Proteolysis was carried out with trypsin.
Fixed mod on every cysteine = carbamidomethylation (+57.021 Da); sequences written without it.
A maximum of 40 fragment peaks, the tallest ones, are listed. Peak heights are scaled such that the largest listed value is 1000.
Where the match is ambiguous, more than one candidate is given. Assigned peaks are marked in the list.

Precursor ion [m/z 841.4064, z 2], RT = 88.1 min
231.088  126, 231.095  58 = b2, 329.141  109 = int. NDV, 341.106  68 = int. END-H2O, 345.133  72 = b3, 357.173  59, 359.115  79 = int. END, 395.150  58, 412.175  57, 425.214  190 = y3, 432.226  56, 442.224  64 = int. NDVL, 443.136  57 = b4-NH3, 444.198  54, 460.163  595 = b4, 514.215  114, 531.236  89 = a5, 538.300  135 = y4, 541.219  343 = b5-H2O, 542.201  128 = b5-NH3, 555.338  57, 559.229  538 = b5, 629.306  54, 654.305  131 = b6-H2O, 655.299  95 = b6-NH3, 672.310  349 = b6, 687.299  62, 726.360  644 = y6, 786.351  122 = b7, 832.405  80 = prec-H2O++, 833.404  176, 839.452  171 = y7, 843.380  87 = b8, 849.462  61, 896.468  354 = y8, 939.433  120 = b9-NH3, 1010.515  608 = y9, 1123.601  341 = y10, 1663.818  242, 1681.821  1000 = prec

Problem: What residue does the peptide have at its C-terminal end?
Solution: Lysine, K.

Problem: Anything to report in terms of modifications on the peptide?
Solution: No reportable modification.

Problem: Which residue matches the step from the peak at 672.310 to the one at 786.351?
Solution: Taking the difference yields 114.041, in agreement with asparagine (N), residue mass 114.043.

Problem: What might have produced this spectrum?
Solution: TENDVLNGLGMLFMK (0.99)

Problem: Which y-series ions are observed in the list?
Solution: y3, y4, y6, y7, y8, y9 and y10.

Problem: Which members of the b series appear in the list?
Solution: b2, b3, b4, b5, b6, b7 and b8.

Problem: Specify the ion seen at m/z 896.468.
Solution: The signal at m/z 896.468 is annotated y8: the last 8 residues (GLGMLFMK), charge 1+.

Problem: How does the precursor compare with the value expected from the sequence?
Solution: The error is -13.8 ppm, given a calculated m/z of 841.4180.